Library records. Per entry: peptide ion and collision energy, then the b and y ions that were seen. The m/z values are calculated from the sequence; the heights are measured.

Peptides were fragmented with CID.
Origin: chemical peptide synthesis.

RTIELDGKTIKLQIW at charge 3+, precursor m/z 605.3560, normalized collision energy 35
186.12:20 "b3++"
205.10:110 "y1"
318.18:70 "y2"
364.70:20 "b6++"
371.24:30 "b3"
400.76:20 "y6++"
446.24:10 "y3"
451.28:40 "y7++"
457.26:20 "b8++"
500.28:210 "b4"
507.78:40 "b9++"
515.33:30 "y8++"
543.84:390 "y9++"
559.32:30 "y4"
564.32:100 "b10++"
613.37:80 "b5"
628.37:80 "b11++"
657.89:50 "y11++"
684.91:130 "b12++"
687.42:80 "y5"
722.41:20 "y12++"
728.39:550 "b6"
748.94:350 "b13++"
778.96:30 "y13++"
785.42:120 "b7"
800.50:100 "y6"
805.49:1000 "b14++"
829.48:10 "y14++"
901.55:170 "y7"
913.51:90 "b8"
1127.64:10 "b10"

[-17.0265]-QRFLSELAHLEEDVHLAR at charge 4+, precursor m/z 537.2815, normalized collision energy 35
175.12:30 "y1"
237.47:80 "y6+++"
246.16:50 "y2"
248.65:200 "y4++"
268.14:10 "b2"
298.19:460 "y5++"
355.70:30 "y6++"
359.24:270 "y3"
406.88:110 "y10+++"
420.22:20 "y7++"
430.56:40 "y11+++"
468.25:70 "y12+++"
484.74:40 "y8++"
496.30:90 "y4"
511.27:20 "y13+++"
517.92:10 "b13+++"
528.29:40 "b4"
541.29:10 "y9++"
589.82:40 "b10++"
595.37:20 "y5"
596.63:50 "b15+++"
609.81:120 "y10++"
615.32:10 "b5"
627.00:20 "y16+++"
634.32:10 "b16+++"
645.33:40 "y11++"
654.34:70 "b11++"
701.88:10 "y12++"
710.39:20 "y6"
718.86:60 "b12++"
744.37:90 "b6"
776.38:1000 "b13++"
809.91:10 "y14++"
825.91:90 "b14++"
839.44:20 "y7"
857.45:50 "b7"
928.49:110 "b8"
968.48:10 "y8"
1065.55:20 "b9"

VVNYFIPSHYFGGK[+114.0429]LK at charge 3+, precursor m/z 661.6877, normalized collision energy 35
199.14:20 "b2"
313.19:40 "b3"
476.25:30 "b4"
616.38:20 "y5"
623.32:40 "b5"
624.33:210 "y10++"
680.87:140 "y11++"
736.40:50 "b6"
754.41:150 "y12++"
763.45:10 "y6"
835.94:170 "y13++"
862.43:10 "b14++"
892.96:1000 "y14++"
942.49:30 "y15++"